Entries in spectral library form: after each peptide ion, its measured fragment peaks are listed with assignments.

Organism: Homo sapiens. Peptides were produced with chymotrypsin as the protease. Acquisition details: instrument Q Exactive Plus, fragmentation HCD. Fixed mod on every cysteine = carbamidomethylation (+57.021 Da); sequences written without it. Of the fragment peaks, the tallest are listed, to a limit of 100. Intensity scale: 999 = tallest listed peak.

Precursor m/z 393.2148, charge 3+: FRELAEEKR
102.055 631 immonium E
110.071 67
112.087 55 immonium R-NH3
116.070 47
120.081 414 immonium F
129.066 42
129.102 623
130.050 40
136.076 53
143.597 134 y(2)-NH3++
152.110 82 y(2)++
157.134 30
173.091 41 internal AE-CO
175.119 616 y(1)
183.014 198
185.115 43
192.014 50
197.128 36
199.113 64
201.087 37 internal AE
203.115 53
207.626 722 y(3)-H2O++
210.025 326
213.122 33
215.138 45
216.631 253 y(3)++
217.113 179 b(3)++
222.124 37
240.133 119
240.631 88
244.143 30
249.637 32
250.653 56
259.657 999
263.141 64
263.633 49
272.120 40
272.147 457 y(4)-H2O++
273.654 98 b(4)++
281.151 42 y(4)++
286.187 98 y(2)-NH3
286.663 31
287.149 178 b(2)-NH3
295.176 312
298.659 35
303.213 696 y(2)
304.176 231 b(2)
304.212 54
309.174 30 b(5)++
311.178 36
316.669 172 y(5)++
371.238 58
373.212 38 y(6)++
381.207 67
385.213 118
386.204 31
387.211 262 precursor-H2O+++
388.199 32
405.223 215 a(3)
414.244 179 y(3)-H2O
415.230 60 y(3)-NH3
416.192 88 b(3)-NH3
428.728 53 y(7)-H2O++
432.256 807 y(3)
433.216 784 b(3)
459.238 42
498.265 71
504.255 50
506.779 39 y(8)-H2O++
507.267 48 y(8)-NH3++
509.491 30
515.783 122 y(8)++
518.308 288 a(4)
524.277 28
524.775 81
525.274 82
529.311 258
543.287 341 y(4)-H2O
544.282 55
546.302 988 b(4)
561.298 943 y(4)
571.282 31
589.344 263 a(5)
596.316 51
600.311 36 b(5)-NH3
614.325 56 y(5)-H2O
615.313 44 y(5)-NH3
617.340 845 b(5)
632.334 442 y(5)
640.350 35
642.315 38
658.349 212
718.384 157 a(6)
746.380 436 b(6)
816.278 28
847.426 49 a(7)
868.692 29
875.428 37 b(7)
1056.274 32
1142.464 33
Assignment confidence: secure

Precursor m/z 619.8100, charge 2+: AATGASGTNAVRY
104.274 22
110.072 85
110.611 30
115.087 174 a(2)
120.081 23
129.066 30 internal GA
129.102 123
131.081 66 internal TG-CO
136.076 42 immonium Y
141.066 30 internal TG-H2O
143.081 252 b(2)
155.082 21 internal AT-H2O
159.076 307 internal TG
169.098 33
171.113 28 internal AV
173.092 54 internal AT
176.103 45
182.081 18 y(1)
184.108 21
185.092 53
198.124 52
199.107 77
200.104 36
210.025 24
212.103 135 internal ATG-H2O
216.098 35 internal TN
219.149 28
226.119 41 b(3)-H2O
228.098 18
230.113 198 internal ATG
240.098 34
244.129 116 b(3)
255.146 40
256.129 52
257.124 28
267.108 19
270.145 24
271.141 29
273.155 29 a(4)
283.140 162 b(4)-H2O
299.135 70
301.150 133 b(4)
309.157 27
317.145 46 internal TGAS
326.182 92
327.164 53
338.182 195 y(2)
343.160 21
344.191 55 a(5)
352.161 39
354.177 139 b(5)-H2O
356.157 20
370.174 38
372.188 77 b(5)
374.168 22
388.182 18
423.199 25
425.215 56 y(8)-H2O++
437.251 102 y(3)
441.211 70 b(6)-H2O
449.229 35
457.199 18
459.220 26 b(6)
460.732 43 y(9)-H2O++
462.196 18
469.737 23 y(9)++
480.229 28
489.239 40 y(10)-H2O++
498.239 24
508.286 110 y(4)
528.776 20
530.761 49
531.749 18
537.781 30
538.275 24
539.767 137 y(11)-H2O++
548.769 35 y(11)++
575.285 76 y(12)-H2O++
588.294 35
589.286 48
601.805 23
602.292 18
610.810 95
617.342 18
622.330 164 y(5)
686.354 52
704.365 31
723.377 184 y(6)
762.387 40 y(7)-H2O
780.398 543 y(7)
814.409 18
832.418 21
849.420 100 y(8)-H2O
850.408 55 y(8)-NH3
867.430 999 y(8)
920.450 25 y(9)-H2O
938.466 313 y(9)
977.469 39 y(10)-H2O
995.489 508 y(10)
1096.535 204 y(11)
Assignment confidence: secure